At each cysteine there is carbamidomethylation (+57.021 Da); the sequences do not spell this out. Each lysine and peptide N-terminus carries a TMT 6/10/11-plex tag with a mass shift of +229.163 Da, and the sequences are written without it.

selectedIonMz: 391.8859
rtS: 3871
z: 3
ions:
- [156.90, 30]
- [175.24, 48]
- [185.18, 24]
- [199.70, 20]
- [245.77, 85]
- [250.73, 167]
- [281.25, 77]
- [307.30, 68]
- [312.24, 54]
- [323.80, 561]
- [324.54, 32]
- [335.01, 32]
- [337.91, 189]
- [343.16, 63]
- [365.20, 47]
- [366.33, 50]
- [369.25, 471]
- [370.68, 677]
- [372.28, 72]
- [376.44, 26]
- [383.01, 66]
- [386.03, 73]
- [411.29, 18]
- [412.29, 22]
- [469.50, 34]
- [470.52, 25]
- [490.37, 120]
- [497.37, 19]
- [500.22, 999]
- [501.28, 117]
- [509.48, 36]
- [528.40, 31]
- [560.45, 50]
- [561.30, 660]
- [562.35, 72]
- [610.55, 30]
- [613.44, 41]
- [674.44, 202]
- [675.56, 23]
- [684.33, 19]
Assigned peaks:
* 500.22 = y4 or b7++
* 561.30 = b3
* 369.25 = y3
* 674.44 = b4
* 337.91 = b4++
* 250.73 = y4++
* 490.37 = b2
* 245.77 = b2++
* 562.35 = b3 isotope
* 307.30 = y5++
* 312.24 = y2
* 175.24 = y1
* 613.44 = y5
* 675.56 = b4 isotope
* 684.33 = y6
Matches: {"LM(ox)AIMGHR": 0.99}
Mods: oxidation on M2
Chemical formula: C47[13C]4H89N14[15N]O12S2
Calculated mass: 1172.6361 Da
Precursor mass error: -0.2 ppm
Neutral mass: 1172.636 Da
Order taken from the database: L1-M2

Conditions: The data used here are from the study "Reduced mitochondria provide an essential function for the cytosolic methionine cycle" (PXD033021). Sample organism: Paratrimastix pyriformis. Conditions of this sample: material: cells; tmt channels: differential centrifugation subcellular fractions (LOPIT). Peptides were generated by digestion with trypsin. Instrument: Orbitrap Fusion, CID. Fragment tolerance: 0.5 m/z.